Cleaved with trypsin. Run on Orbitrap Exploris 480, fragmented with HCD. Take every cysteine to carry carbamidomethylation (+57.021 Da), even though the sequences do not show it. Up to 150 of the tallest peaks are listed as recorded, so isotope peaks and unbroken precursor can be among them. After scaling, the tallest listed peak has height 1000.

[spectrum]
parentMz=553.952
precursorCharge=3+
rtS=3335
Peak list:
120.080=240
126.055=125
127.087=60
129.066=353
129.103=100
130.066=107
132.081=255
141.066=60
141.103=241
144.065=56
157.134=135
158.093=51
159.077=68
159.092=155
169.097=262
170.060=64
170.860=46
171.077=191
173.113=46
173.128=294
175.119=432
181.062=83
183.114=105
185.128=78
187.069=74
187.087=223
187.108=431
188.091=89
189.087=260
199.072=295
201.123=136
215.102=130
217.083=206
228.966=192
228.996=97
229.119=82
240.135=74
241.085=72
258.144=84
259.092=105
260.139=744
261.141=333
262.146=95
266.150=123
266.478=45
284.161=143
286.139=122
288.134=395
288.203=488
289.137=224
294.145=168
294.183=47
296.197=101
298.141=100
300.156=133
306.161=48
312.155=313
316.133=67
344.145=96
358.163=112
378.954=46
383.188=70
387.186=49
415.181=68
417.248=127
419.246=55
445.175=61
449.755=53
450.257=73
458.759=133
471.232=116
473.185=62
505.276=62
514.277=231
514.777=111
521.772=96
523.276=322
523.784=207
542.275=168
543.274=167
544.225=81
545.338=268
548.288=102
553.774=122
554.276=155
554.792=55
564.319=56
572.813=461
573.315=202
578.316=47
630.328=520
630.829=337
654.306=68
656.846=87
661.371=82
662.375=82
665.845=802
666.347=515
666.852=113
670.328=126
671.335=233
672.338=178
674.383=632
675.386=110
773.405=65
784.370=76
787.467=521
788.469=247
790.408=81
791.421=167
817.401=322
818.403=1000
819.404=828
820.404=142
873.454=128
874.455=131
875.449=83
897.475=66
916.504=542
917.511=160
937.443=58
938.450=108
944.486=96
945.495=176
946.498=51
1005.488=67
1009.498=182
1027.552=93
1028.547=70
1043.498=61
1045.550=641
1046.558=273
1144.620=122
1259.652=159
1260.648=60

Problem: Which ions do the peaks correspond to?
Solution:
- y1 +R, 175.119
- y2 +I, 288.203
- y3 +E, 417.248
- y4 +K, 545.338
- y5 +E, 674.383
- y6 +I, 787.467
- y7 +E, 916.504
- y7^2, 458.759
- y8 +E, 1045.550
- y8^2, 523.276
- y9 +V, 1144.620
- y9^2, 572.813
- y10 +D, 1259.652
- y10^2, 630.328
- y11^2 +A, 665.845
- b2 +ES, 217.083
- y1-17, 158.093
- y7-18^2, 449.755
- y8-18^2, 514.277
- y11-18^2, 656.846
- b2-18, 199.072
- b3-18, 312.155
- b4-18, 383.188
- a2, 189.087
- internal-IA-28, 157.134
- internal-AD-28, 159.077
- internal-SI-28, 173.128
- internal-SI-18, 183.114
- internal-IA, 185.128
- internal-AD, 187.069
- internal-DV-28, 187.108
- internal-SI, 201.123
- internal-DV, 215.102
- internal-VE, 229.119
- internal-EK-18, 240.135
- internal-EK, 258.144
- internal-EE, 259.092
- internal-ADV, 286.139
- internal-IAD, 300.156
- internal-DVE, 344.145
- internal-VEE, 358.163
- internal-EKE, 387.186
- internal-ADVE, 415.181
- internal-DVEE, 473.185
- y8-18^2 iso1, 514.777
- y9^2 iso1, 573.315
- y10^2 iso1, 630.829
- y11^2 iso1, 666.347
- y11^2 iso2, 666.852
- y5 iso1, 675.386
- y6 iso1, 788.469
- y7 iso1, 917.511
- y8 iso1, 1046.558
- y10 iso1, 1260.648

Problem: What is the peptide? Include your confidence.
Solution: ESIADVEEIEKEIR
Assignment confidence: 0.99

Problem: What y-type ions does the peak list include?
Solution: y1, y2, y3, y4, y5, y6, y7, y8, y9, y10 and y11.

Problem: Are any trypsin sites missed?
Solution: After K11; 1 in total.

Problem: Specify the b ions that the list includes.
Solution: b2.

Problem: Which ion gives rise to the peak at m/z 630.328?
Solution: The ion y10^2 gives the peak at m/z 630.328; it corresponds to the last 10 residues (DVEEIEKEIR), charge 2+.